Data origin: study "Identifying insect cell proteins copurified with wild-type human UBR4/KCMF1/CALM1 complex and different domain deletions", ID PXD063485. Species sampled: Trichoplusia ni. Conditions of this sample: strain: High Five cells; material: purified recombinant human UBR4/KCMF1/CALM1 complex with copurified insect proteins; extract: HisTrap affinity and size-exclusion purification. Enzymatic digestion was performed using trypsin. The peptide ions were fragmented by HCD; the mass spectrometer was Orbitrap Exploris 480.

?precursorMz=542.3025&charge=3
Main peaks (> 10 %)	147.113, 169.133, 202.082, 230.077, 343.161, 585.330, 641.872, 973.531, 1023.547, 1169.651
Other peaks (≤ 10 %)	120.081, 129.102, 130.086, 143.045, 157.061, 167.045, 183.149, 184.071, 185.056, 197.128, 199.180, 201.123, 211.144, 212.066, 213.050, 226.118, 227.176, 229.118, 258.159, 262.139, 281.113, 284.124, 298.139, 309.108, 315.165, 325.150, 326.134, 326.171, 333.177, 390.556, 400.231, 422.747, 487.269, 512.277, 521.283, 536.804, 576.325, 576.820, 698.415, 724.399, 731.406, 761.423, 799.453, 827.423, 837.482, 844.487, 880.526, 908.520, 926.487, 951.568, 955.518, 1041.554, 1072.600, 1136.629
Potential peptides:
* NDILPVEIRELADK [almost certain, 99%]
Intensity explained: 79% | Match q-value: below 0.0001 | Protein: 28S ribosomal protein S14, mitochondrial (LOC113492911, A0A7E5VDQ9) | Order taken from the database: N1-D2, R9-L11
Annotation:
mz,ion
147.113,y1
262.139,y2
333.177,y3
731.406,y6
844.487,y7
422.747,y7++
973.531,y8
487.269,y8++
1072.600,y9
536.804,y9++
1169.651,y10
585.330,y10++
641.872,y11++
698.415,y12++
230.077,b2
343.161,b3
129.102,y1-H2O
130.086,y1-NH3
955.518,y8-H2O
576.325,y10-H2O++
576.820,y10-NH3++
212.066,b2-H2O
213.050,b2-NH3
325.150,b3-H2O
326.134,b3-NH3
202.082,a2
315.165,a3
169.133,internal-PV-CO
183.149,internal-LP-CO
197.128,internal-PV
199.180,internal-IL-CO
201.123,internal-DI-CO
211.144,internal-LP
227.176,internal-IL
229.118,internal-DI
326.171,internal-PVE
724.399,internal-PVEIRE